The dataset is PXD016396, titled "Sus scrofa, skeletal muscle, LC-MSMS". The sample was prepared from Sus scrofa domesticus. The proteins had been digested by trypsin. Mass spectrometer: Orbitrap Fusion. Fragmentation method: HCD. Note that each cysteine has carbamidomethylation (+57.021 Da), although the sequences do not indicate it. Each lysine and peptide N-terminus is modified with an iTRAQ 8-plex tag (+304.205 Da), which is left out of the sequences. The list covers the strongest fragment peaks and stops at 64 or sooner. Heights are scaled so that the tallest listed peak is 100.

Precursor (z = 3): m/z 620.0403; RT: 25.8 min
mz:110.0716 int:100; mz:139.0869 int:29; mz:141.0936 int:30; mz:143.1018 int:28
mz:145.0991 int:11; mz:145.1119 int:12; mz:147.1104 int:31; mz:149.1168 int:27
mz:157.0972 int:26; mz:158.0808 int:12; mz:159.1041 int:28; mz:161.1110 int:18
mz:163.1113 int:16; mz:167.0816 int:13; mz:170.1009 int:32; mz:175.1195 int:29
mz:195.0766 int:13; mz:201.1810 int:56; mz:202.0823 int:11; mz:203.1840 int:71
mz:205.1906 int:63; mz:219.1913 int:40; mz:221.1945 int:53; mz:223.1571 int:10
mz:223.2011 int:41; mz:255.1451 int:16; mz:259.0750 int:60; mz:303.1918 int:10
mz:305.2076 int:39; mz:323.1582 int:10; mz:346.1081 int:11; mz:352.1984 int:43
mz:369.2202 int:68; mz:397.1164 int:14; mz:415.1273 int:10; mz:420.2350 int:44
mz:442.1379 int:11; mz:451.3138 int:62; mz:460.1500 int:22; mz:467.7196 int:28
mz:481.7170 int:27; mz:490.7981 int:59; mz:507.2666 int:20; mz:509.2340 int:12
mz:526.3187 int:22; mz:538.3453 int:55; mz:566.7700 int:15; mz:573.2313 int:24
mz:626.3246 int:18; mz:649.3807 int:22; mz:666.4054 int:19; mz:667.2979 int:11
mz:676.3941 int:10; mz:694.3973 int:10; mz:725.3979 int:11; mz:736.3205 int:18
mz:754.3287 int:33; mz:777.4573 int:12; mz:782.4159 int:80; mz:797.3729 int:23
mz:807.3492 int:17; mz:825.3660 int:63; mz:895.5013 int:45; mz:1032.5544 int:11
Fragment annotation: 451.3138 (y1), 490.7981 (b4^2), 526.3187 (b5^2), 1032.5544 (y7-18), 676.3941 (y3-18), 694.3973 (y3)
Rank 1: KAGDALNEK, probability 90%
PTMs: only the fixed ones; Calculated mass: 1857.1088 Da; Mass error: -5.2 ppm; Backbone bonds with an ion: 4 of 8; Order not fixed by the main ion series: K1-D4, N7-E8
Probable second peptide in the scan: DSCSAHLGVQEPPR, 3+, precursor 619.64. Ions: 175.1195 (y1), 626.3246 (y5), 667.2979 (b3), 725.3979 (y6), 782.4159 (y7), 825.3660 (b5), 895.5013 (y8)